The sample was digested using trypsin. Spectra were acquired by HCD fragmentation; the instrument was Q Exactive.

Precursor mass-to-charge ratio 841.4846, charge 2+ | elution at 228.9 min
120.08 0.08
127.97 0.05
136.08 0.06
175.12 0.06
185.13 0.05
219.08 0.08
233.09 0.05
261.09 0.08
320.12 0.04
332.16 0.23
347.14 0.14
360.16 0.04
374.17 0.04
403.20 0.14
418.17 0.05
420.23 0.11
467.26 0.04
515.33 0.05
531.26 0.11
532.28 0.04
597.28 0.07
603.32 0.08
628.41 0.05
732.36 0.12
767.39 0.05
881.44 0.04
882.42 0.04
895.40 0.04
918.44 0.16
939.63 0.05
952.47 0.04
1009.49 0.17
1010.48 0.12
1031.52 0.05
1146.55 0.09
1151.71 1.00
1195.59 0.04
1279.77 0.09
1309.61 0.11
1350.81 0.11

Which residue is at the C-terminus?
R, arginine.

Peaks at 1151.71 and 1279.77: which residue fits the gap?
The gap is 128.06, which matches glutamine (Q), residue mass 128.06.

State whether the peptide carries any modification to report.
Yes. The peptide carries the following: oxidation on M3.

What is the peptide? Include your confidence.
ALM[Oxidation]AQPDVLVINLLR, very high, 99%

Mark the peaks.
- 1151.71: y10
- 332.16: b3
- 347.14: int M[Oxidation]AQ
- 403.20: b4
- 1350.81: y12
- 531.26: b5
- 1279.77: y11
- 219.08: int M[Oxidation]A
- 175.12: y1
- 939.63: y8
- 628.41: y5
- 185.13: b2
- 515.33: y4
- 467.26: b5-64

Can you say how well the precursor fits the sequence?
theoretical_mz=841.4871; error=-3.0 ppm.

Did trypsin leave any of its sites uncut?
Count: 0.